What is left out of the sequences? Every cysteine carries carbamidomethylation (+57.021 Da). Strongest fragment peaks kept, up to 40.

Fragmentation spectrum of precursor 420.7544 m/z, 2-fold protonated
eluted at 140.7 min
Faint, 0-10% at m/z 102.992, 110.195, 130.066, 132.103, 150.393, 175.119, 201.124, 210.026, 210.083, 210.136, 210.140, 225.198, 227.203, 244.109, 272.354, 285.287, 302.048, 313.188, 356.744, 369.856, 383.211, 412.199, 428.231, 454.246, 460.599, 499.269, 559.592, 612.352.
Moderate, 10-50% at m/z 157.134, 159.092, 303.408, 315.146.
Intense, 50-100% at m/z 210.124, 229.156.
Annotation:
* 132.103 = y1
* 229.156 = y2
* 428.231 = b4
* 499.269 = b5
* 612.352 = b6
* 157.134 = a2
* 315.146 = internal-WGA
* 159.092 = imm W
Match: ALWGALPL
Estimated probability: 95%
Formula: C42H65N9O9 | Monoisotopic mass: 839.4905 Da | Bond coverage: 4 of 7 | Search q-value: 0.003 | Measured neutral mass: 839.494 Da | Specificity: one end was not made by the enzyme | Order not fixed by the main ion series: A1-G4

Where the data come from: The analysed material came from Drosophila melanogaster. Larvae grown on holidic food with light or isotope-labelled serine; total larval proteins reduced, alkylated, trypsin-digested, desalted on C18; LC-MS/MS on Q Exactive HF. Proteins were subjected to digestion with trypsin. Peptide fragmentation: HCD.